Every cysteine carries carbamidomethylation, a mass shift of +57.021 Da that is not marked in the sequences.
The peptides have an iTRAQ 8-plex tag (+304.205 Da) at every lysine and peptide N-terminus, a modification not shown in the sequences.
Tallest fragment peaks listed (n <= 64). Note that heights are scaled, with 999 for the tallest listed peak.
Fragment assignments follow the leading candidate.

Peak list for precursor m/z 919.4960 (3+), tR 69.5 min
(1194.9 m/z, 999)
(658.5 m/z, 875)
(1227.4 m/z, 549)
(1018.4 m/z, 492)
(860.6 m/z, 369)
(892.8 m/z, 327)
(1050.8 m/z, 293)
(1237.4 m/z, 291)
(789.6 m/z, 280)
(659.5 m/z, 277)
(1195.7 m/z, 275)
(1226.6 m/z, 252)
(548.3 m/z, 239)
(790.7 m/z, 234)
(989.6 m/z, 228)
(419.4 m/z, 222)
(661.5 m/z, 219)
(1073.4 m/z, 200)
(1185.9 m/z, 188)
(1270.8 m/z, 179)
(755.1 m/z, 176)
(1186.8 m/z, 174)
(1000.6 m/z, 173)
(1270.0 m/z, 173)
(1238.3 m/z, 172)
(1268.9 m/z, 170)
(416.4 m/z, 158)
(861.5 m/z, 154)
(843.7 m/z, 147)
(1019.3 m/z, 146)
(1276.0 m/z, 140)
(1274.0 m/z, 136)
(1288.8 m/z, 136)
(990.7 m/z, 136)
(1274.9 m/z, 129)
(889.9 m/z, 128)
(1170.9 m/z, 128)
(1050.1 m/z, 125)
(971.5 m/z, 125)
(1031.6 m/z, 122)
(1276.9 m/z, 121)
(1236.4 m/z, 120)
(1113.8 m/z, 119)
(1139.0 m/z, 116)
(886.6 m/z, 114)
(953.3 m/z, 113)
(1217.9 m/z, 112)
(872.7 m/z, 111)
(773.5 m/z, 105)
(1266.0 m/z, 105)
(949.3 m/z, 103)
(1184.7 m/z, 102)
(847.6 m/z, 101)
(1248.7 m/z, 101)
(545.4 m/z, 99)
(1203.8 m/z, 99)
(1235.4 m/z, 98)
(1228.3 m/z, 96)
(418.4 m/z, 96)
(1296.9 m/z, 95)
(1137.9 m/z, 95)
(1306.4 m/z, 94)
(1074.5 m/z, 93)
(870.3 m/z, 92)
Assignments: 416.4 y3 +QLR; 545.4 y4 +E; 658.5 y5 +I; 773.5 y6 +D; 860.6 y7 +S; 989.6 y8 +E; 755.1 y10++ +SK; 419.4 b1 +N; 548.3 b2 +E; 661.5 b3 +L; 789.6 b4 +Q; 1248.7 b8; 949.3 b11++ +SKE; 1050.1 b13++ +SD; 1235.4 b16++ +IEQ; 971.5 y8-H2O; 659.5 y5 iso1; 861.5 y7 iso1; 990.7 y8 iso1
Possible peptides: {"NELQM(+15.99)QLASKESDIEQLR": "firm, 99%"}
Mods: oxidation on M5; Calculated monoisotopic mass: 2755.4636 Da; Explained intensity: 33%; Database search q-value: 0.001; From protein: Rho-associated protein kinase 1 (Rock1, Q63644); Residues whose order the peaks leave open: M5-A8, S9-K10, L17-R18

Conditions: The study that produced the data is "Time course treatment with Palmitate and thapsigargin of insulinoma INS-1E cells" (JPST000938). This sample is of Rattus rattus origin. Conditions of this sample: material: INS-1E insulinoma cells; strain: INS-1E. The proteins underwent trypsin digestion. How were the spectra acquired? On LTQ Orbitrap Velos, using CID. Expect fragment mass errors of up to 0.5 m/z.